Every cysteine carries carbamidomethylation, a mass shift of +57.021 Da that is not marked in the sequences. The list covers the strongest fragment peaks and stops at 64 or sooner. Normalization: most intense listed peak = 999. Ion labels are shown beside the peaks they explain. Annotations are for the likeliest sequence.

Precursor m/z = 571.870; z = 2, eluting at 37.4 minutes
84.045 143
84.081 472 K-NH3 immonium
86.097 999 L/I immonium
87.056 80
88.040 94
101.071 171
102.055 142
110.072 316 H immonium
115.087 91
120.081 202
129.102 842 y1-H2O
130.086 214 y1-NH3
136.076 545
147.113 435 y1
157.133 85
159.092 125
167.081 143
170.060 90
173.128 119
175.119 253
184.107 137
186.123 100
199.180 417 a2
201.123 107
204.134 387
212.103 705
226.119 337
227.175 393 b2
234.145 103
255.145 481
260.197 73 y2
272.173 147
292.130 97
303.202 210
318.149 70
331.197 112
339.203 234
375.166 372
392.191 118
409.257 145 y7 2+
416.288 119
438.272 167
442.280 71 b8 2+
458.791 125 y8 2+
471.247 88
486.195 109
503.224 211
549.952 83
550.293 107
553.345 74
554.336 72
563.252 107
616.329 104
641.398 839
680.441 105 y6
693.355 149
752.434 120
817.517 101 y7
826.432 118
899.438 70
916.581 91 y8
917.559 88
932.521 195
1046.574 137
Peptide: IIVHLVHALK
Confidence: fairly high, 90%
Monoisotopic mass: 1141.7335 Da | Backbone bonds with an ion: 5 of 9 | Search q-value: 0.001 | From protein: acetyl-CoA C-acetyltransferase (100117970, A0A7M7Q6S2) | Residues: 377-386 | Organism: Nasonia vitripennis

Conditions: The biological source of the sample is Nasonia vitripennis. Enzyme: trypsin. Measured on Q Exactive HF.